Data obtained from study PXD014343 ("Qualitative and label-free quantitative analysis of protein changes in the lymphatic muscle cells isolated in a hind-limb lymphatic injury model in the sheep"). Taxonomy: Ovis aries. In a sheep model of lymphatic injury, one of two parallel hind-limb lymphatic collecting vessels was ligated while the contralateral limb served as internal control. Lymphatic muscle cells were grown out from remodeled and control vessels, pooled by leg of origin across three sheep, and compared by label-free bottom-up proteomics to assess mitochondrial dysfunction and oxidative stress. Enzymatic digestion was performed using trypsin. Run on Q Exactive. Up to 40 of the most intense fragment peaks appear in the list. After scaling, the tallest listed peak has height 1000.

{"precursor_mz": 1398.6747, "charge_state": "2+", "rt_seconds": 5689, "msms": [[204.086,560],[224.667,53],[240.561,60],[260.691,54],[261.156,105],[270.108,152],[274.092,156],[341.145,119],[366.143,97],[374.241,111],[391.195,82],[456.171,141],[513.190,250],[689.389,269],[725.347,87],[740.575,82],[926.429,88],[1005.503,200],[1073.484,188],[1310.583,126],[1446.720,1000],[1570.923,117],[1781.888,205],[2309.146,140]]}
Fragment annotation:
| m/z | ion |
|---|---|
| 261.156 | y3 |
| 374.241 | y4 |
| 689.389 | y7 |
| 1005.503 | y10 |
| 1446.720 | y15 |
| 1781.888 | y18 |
| 270.108 | b3 |
| 513.190 | b5 |
| 341.145 | internal PDQ |
| 456.171 | internal PDQD |
Assignment: GPDQDIEFIYTAPSSAVC(+57.02)GVSLDIGGK
Estimated confidence: strong, 90%
Molecular formula: C122H190N30O43S; Calculated mass: 2795.3324 Da; Matched intensity: 57%; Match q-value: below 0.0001; Neutral mass: 2795.335 Da; Order not shown by the fragments: G1-D3, Q4-D5, I6-I9, Y10-A12, P13-V17, C18-V20, S21-D23, G25-K27